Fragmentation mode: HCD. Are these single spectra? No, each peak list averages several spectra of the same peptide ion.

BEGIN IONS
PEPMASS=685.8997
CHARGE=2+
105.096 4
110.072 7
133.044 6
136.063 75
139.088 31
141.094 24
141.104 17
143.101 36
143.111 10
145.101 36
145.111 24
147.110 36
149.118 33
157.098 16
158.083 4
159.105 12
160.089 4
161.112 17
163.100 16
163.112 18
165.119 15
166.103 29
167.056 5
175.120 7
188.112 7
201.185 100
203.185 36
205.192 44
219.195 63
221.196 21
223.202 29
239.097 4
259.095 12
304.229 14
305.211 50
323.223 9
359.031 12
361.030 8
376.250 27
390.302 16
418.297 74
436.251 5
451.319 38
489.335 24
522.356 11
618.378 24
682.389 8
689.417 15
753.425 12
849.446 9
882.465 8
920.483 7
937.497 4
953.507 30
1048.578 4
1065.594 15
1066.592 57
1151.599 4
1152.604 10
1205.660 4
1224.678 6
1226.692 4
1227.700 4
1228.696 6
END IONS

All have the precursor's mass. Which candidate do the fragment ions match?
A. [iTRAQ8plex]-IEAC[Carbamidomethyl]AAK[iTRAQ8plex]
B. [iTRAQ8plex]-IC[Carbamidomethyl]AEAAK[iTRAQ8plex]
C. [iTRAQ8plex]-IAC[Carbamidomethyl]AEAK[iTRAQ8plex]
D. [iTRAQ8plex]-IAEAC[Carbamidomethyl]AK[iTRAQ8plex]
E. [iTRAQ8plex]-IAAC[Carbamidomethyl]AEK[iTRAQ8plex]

Candidate D: [iTRAQ8plex]-IAEAC[Carbamidomethyl]AK[iTRAQ8plex].

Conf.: 99%
Annotation:
  451.319 y_1
  522.356 y_2
  682.389 y_3
  753.425 y_4
  882.465 y_5
  953.507 y_6
  418.297 b_1
  489.335 b_2
  618.378 b_3
  689.417 b_4
  849.446 b_5
  920.483 b_6
  390.302 a_1
  133.044 Imm-C(cam)
  305.211 whole tag